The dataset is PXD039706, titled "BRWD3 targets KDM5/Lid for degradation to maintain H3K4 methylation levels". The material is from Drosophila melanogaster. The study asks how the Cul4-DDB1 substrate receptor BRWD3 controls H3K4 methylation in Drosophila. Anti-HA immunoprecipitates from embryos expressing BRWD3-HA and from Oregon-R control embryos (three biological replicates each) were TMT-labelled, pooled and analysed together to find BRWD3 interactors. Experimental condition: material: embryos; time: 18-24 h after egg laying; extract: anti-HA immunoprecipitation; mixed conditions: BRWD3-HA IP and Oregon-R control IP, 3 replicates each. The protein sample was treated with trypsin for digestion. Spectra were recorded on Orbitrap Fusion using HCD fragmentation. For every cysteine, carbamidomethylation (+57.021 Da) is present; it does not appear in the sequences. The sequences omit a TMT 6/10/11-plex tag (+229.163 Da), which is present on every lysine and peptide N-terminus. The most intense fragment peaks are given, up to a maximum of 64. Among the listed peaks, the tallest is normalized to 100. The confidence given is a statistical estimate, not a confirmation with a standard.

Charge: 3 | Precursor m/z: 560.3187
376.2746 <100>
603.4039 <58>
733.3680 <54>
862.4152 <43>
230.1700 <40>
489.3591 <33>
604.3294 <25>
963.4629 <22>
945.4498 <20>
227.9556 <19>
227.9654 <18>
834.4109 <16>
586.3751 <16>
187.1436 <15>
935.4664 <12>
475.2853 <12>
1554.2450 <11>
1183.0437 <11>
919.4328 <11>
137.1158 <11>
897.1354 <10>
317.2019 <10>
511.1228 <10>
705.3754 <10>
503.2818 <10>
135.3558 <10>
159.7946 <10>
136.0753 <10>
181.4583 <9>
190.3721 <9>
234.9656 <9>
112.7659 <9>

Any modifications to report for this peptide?
No, there is none to report.

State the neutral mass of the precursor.
Result 1677.934 Da; calc: (m/z − 1.00728) × 3.

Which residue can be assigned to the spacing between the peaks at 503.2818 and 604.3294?
It works out to 101.0476, which fits threonine (T) (residue mass 101.0477).

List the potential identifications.
SWTEETINLK [99%]

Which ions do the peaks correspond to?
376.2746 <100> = y1
603.4039 <58> = y3
733.3680 <54> = b4
862.4152 <43> = b5
230.1700 <40> = tag ion
489.3591 <33> = y2
604.3294 <25> = b3
963.4629 <22> = b6
945.4498 <20> = b6-H2O
227.9556 <19> = unknown
227.9654 <18> = unknown
834.4109 <16> = unknown
586.3751 <16> = y3-NH3
187.1436 <15> = unknown
935.4664 <12> = a6
475.2853 <12> = a2
1554.2450 <11> = unknown
1183.0437 <11> = unknown
919.4328 <11> = unknown
137.1158 <11> = unknown
897.1354 <10> = unknown
317.2019 <10> = b1
511.1228 <10> = unknown
705.3754 <10> = a4
503.2818 <10> = b2
135.3558 <10> = unknown
159.7946 <10> = unknown
136.0753 <10> = unknown
181.4583 <9> = unknown
190.3721 <9> = unknown
234.9656 <9> = unknown
112.7659 <9> = unknown

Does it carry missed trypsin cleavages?
There are none.

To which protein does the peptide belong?
Titin (sls, Q9I7U4), residues 4903 to 4912.